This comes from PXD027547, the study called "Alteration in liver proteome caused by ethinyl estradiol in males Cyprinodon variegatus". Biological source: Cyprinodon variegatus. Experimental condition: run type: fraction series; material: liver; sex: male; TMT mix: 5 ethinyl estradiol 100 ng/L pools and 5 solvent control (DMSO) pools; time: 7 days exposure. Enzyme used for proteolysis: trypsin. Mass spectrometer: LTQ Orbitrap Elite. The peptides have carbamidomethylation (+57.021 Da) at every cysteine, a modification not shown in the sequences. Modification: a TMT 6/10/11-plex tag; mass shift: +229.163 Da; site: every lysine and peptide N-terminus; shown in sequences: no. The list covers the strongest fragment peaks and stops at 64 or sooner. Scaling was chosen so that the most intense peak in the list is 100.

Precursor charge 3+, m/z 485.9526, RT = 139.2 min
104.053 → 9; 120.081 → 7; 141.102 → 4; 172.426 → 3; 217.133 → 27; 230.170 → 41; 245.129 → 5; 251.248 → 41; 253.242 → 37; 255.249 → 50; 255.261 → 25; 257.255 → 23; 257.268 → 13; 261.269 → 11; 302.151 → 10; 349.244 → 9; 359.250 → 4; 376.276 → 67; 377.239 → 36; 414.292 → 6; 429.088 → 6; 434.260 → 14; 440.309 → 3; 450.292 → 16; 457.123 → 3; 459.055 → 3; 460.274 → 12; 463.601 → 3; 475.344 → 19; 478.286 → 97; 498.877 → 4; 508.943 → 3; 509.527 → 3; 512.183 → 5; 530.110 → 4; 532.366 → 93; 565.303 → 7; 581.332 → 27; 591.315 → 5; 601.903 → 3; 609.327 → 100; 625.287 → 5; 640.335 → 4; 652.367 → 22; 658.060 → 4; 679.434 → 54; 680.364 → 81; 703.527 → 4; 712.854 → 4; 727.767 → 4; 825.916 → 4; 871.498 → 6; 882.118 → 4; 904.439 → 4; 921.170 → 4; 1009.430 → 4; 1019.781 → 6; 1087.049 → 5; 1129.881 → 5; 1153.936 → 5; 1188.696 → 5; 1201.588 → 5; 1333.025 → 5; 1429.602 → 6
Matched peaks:
- y1, 376.276
- y2, 475.344
- y3, 532.366
- y4, 679.434
- b1, 377.239
- b2, 478.286
- b3, 609.327
- b4, 680.364
- y1-NH3, 359.250
- b2-H2O, 460.274
- b3-H2O, 591.315
- a1, 349.244
- a2, 450.292
- a3, 581.332
- a4, 652.367
- int(PF-CO), 217.133
- int(PF), 245.129
- int(PFG), 302.151
- imm. M, 104.053
- imm. F, 120.081
- intact tag, 230.170
Interpretation: FTMAPFGVK, probability 99%
Modifications: only the fixed ones
Mass error: -0.1 ppm
Matched intensity: 67%
Backbone bonds with an ion: 8 of 8
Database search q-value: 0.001
Source protein: Retinol dehydrogenase 7-like (A0A3Q2CP54)
Position in protein: 192-200
Taxon: Cyprinodon variegatus
Measured neutral mass: 1454.836 Da